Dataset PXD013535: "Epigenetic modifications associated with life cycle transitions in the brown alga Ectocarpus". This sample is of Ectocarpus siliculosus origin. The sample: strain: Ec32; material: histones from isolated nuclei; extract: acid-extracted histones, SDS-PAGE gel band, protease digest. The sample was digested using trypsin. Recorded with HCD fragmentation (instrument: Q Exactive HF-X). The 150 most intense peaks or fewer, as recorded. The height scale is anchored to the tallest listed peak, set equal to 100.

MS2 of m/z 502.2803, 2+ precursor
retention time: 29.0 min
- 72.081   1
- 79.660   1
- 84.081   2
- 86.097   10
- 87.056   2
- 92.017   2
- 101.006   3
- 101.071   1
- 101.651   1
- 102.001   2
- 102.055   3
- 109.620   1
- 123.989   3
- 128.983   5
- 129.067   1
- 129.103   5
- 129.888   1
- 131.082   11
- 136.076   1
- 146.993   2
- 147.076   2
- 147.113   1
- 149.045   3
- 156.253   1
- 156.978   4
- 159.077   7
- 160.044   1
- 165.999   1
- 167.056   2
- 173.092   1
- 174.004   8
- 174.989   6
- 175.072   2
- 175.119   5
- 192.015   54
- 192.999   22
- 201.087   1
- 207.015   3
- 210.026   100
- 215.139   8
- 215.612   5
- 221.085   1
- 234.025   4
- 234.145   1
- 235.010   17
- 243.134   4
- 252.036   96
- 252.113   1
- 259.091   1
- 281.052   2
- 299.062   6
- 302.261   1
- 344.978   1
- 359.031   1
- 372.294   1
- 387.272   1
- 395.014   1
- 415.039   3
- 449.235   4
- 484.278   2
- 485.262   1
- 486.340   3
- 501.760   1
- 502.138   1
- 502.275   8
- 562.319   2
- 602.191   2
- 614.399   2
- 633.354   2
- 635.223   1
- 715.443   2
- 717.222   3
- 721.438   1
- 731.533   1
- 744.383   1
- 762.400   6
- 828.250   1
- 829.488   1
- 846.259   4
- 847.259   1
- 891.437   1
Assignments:
175.119  y1+
387.272  y3+
486.340  y4+
614.399  y5+
715.443  y6+
829.488  y7+
175.072  b2+
147.076  a2+
72.081  imm. V
86.097  imm. L/I
87.056  imm. N
101.071  imm. Q
Top candidate: SSNTQVVLR
Reliability: 90%
Modifications: none; Precursor mass error: +0.2 ppm; Intensity explained: 6%; Cleavages seen: 6 of 8; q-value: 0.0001; From protein: VHS domain-containing protein (Esi_0131_0030, D8LEH3); Position in protein: 69-77; Species: Ectocarpus siliculosus